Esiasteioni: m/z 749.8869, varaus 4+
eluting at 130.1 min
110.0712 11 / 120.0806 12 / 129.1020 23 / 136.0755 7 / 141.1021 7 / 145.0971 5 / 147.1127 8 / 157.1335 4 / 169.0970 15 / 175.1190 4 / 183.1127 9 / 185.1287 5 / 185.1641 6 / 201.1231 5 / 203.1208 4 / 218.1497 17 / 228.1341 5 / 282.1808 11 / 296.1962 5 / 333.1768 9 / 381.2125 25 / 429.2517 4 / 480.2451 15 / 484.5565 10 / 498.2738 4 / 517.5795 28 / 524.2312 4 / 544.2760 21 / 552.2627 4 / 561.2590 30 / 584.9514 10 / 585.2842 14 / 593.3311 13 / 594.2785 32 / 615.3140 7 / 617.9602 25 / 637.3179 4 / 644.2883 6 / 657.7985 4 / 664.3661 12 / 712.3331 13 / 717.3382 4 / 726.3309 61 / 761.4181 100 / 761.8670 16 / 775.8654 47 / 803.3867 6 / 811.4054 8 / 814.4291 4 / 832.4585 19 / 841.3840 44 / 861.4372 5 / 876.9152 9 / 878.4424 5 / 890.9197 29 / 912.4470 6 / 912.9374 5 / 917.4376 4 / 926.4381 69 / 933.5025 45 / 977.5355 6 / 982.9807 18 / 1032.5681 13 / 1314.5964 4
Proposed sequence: DDLKGDLSGHFEHVMVALVTAPALFDAK
Confidence in the match: 99%
Could also be: none found
Modified residues: none
Elemental formula: C135H210N34O41S
Mass error: +2.4 ppm
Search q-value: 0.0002
What each peak is: 110.07 H immonium; 120.08 F immonium; 129.10 y1-H2O; 141.10 int. AP-CO; 147.11 y1; 157.13 int. AL-CO; 169.10 int. AP; 185.13 int. AL; 201.12 y2-NH3; 218.15 y2; 282.18 int. PAL; 333.18 y3; 381.21 y7²⁺; 429.25 int. PALF; 480.25 y4; 484.56 b13³⁺; 517.58 b14³⁺; 544.28 int. PALFD; 561.26 b15³⁺; 593.33 y5; 594.28 b16³⁺; 615.31 int. PALFDA; 617.96 b17³⁺; 644.29 b6; 657.80 b12²⁺; 664.37 y6; 726.33 b13²⁺; 761.42 y7; 775.87 b14²⁺; 832.46 y8; 841.38 b15²⁺; 890.92 b16²⁺; 917.44 b17-H2O²⁺; 926.44 b17²⁺; 933.50 y9; 982.98 b18²⁺; 1032.57 y10; 1314.60 b12

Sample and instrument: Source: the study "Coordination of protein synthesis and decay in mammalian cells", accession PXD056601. This sample is of Mus musculus origin. The digestion used trypsin. Precursors were fragmented using HCD; instrument: Orbitrap Exploris 480.